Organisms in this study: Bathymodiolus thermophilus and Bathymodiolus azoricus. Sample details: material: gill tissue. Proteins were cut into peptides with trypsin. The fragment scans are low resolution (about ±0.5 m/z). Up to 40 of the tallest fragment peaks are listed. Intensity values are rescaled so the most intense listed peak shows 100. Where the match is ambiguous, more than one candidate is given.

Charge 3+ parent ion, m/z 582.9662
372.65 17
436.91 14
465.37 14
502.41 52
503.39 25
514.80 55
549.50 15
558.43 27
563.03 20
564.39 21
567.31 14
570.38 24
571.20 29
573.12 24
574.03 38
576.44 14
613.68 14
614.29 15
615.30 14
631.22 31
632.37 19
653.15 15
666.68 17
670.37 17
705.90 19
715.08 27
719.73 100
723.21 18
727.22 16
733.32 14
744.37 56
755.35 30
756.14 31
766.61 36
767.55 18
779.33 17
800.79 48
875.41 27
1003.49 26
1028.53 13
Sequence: ANM[+15.9949]ANLIQGVSEGWIK (high)
Modifications: oxidation on M3 | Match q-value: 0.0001 | Precursor neutral mass: 1745.877 Da
Explained peaks: 436.91 b8++, 465.37 b9++, 502.41 y9++, 514.80 b10++, 558.43 b11++, 631.22 b6, 744.37 b7 or b14++, 800.79 b15++, 875.41 y8, 1003.49 y9, 1028.53 b10